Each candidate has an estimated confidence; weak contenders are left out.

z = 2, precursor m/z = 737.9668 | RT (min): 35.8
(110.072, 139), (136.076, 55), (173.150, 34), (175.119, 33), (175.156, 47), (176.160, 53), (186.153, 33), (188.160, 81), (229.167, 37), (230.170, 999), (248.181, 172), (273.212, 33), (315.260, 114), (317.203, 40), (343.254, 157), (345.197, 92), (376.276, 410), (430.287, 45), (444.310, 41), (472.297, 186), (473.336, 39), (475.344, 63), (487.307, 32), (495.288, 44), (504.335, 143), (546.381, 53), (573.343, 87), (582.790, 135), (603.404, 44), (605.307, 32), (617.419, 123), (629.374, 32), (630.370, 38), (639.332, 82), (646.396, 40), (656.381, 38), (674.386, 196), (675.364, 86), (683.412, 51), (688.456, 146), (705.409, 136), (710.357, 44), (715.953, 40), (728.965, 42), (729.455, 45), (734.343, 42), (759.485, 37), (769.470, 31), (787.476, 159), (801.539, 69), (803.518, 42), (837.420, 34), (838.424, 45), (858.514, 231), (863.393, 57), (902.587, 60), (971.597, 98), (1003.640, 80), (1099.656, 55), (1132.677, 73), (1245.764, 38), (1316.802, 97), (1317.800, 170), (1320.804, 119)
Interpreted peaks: 376.276 y1 | 504.335 y2 | 617.419 y3 | 688.456 y4 | 801.539 y5 | 902.587 y6 | 1003.640 y7 | 1132.677 y8 | 343.254 b1 | 472.297 b2 | 573.343 b3 | 674.386 b4 | 787.476 b5 | 858.514 b6 | 971.597 b7 | 1099.656 b8 | 487.307 y2-NH3 | 656.381 b4-H2O | 769.470 b5-H2O | 315.260 a1 | 646.396 a4 | 759.485 a5 | 728.965 prec-H2O²⁺ | 729.455 prec-NH3²⁺ | 230.170 tag ion
ID: (tmt)-LETTLALQK(tmt) [0.99]
Precursor mass error: +1.2 ppm
Bond coverage: 8 of 8
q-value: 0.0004
Protein's organism: Homo sapiens
Stretches of unproven order: none

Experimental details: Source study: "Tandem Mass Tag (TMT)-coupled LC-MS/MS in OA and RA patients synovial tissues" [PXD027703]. Biological source: Homo sapiens. Conditions of this sample: run type: fraction series; material: synovial tissue; mixed groups: rheumatoid arthritis pools and osteoarthritis pools; extract: high pH reversed-phase peptide fraction. The digest was prepared with trypsin. Tandem mass spectra were obtained on Q Exactive by means of HCD fragmentation.